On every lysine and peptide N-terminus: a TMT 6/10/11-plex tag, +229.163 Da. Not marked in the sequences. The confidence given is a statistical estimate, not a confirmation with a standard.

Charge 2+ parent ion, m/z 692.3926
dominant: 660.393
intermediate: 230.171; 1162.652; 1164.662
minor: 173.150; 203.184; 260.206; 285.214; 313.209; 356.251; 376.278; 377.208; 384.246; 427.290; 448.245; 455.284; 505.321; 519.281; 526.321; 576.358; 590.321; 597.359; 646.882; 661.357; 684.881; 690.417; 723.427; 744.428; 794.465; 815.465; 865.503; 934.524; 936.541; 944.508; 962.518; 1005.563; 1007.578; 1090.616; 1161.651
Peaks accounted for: 376.28 -> y1 +K; 505.32 -> y2 +E; 576.36 -> y3 +A; 723.43 -> y4 +F; 794.47 -> y5 +A; 865.50 -> y6 +A; 936.54 -> y7 +A; 1007.58 -> y8 +A; 377.21 -> b1 +M(ox); 448.25 -> b2 +A; 519.28 -> b3 +A; 590.32 -> b4 +A; 661.36 -> b5 +A; 384.25 -> b2-64; 455.28 -> b3-64; 526.32 -> b4-64; 597.36 -> b5-64; 744.43 -> b6-64; 815.47 -> b7-64; 944.51 -> b8-64; 660.39 -> parent-64^2; 230.17 -> tag ion
Likeliest peptide: M(ox)AAAAFAEK, 99%
Elemental formula: C56[13C]8H104N12[15N]2O17S; Precursor mass error: +5.3 ppm; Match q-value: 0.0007; From protein: PRELI domain containing protein 3B (PRELID3B, Q9Y3B1); Position in protein: 186-194; Species: Homo sapiens; Neutral mass: 1382.771 Da; Residues whose order the peaks leave open: none

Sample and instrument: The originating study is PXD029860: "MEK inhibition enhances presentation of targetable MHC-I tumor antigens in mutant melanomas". The sample analysed here came from Homo sapiens. Cleaved with trypsin. Fragmentation: HCD; instrument: Orbitrap Exploris 480.